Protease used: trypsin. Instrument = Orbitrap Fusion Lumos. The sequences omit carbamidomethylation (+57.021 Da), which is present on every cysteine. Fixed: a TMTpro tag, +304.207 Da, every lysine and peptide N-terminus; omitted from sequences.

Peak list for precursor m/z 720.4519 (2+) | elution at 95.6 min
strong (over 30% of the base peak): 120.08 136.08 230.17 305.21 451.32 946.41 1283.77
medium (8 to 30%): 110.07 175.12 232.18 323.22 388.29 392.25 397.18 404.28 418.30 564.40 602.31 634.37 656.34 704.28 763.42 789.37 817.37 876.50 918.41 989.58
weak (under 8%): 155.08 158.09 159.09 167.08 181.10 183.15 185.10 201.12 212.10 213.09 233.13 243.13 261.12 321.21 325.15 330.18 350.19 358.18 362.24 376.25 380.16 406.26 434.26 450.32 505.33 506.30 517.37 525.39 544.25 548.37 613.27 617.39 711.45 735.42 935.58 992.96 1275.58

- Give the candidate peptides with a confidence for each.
  SLEELIK [0.95]

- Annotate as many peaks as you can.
  cleaved tag 305.21
b1 392.25
y1 451.32
b2 505.33
y2 564.40
b3 634.37
prec-H2O++ 711.45
a4 735.42
b4 763.42
b5 876.50
y5 935.58
b6 989.58